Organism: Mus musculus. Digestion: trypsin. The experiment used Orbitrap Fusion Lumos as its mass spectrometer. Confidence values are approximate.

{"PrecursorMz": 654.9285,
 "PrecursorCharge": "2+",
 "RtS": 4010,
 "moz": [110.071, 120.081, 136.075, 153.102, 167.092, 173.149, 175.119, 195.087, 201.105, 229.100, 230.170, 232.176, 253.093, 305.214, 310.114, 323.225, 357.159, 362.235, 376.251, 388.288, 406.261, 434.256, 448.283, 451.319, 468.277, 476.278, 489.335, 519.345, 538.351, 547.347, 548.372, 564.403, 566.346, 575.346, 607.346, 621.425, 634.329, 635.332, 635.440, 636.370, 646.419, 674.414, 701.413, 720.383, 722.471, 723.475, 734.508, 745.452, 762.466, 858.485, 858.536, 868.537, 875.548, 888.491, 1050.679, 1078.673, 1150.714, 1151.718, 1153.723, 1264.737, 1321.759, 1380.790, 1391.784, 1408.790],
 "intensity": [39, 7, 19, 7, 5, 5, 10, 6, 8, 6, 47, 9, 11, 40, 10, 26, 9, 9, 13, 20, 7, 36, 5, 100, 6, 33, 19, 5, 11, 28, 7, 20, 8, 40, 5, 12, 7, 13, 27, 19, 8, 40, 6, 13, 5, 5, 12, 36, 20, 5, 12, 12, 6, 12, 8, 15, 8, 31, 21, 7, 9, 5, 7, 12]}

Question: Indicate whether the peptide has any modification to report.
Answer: Yes. What should be reported: a TMTpro tag on the N-terminus and a TMTpro tag on K7.

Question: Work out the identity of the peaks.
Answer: 451.319 y1; 564.403 y2; 635.440 y3; 734.508 y4; 362.235 b1; 476.278 b2; 575.346 b3; 674.414 b4; 745.452 b5; 858.536 b6; 448.283 a2; 547.347 a3; 646.419 parent-NH3^2+; 305.214 whole tag

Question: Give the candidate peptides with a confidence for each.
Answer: (tmtpro)-GNVVAIK(tmtpro) - 0.99

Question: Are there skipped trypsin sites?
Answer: Count: 0.

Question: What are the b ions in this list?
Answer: b1, b2, b3, b4, b5 and b6.

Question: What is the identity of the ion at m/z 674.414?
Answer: The peak at m/z 674.414 is b4: the first 4 residues (GNVV), charge 1+.

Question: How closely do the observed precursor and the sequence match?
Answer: The calculated value is m/z 654.9284, and the resulting error is +0.2 ppm.